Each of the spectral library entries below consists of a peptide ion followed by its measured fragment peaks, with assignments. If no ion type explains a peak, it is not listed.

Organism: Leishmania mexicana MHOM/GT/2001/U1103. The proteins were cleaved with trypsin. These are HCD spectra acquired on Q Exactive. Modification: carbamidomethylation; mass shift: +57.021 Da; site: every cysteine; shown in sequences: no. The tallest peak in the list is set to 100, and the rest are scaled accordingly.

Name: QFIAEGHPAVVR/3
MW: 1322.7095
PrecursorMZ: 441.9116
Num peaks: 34
185.128 2 int(IA)
195.087 8 int(GH)
199.144 1 int(VV)
201.087 3 int(AE)
248.139 6 a2
257.161 4 y2-NH3
258.124 17 b2-H2O
268.166 9 int(PAV)
271.176 6 y5++
274.186 4 y2
276.134 2 b2
306.120 3 int(EGH-H2O)
324.130 4 int(EGH)
339.705 3 y6++
356.229 1 y3-NH3
367.234 3 int(PAVV)
368.218 2 y7++
371.208 7 b3-H2O
372.194 2 b3-NH3
373.256 6 y3
395.167 7 int(AEGH)
423.731 1 y8-H2O++
432.738 3 y8++
444.293 16 y4
468.257 7 y9++
524.321 8 y5-NH3
541.345 100 y5
571.284 3 b5-H2O
628.310 8 b6-H2O
678.404 4 y6
735.424 10 y7
846.457 1 y8-H2O
864.465 5 y8
935.504 6 y9
Assignment confidence: firm, 99%

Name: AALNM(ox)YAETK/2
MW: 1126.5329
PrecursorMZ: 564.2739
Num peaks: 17
230.150 15 y2-H2O
248.160 100 y2
359.193 34 y3-H2O
375.170 6 int(LNM(ox))
377.204 18 y3
382.142 10 int(M(ox)YA)
425.150 16 int(NM(ox)Y)
430.226 4 y4-H2O
448.240 52 y4
496.185 5 int(NM(ox)YA)
611.304 47 y5
694.339 22 y6-CH4SO
758.341 25 y6
808.385 57 y7-CH4SO
855.362 17 y7-NH3
872.378 35 y7
985.467 5 y8
Assignment confidence: firm, 99%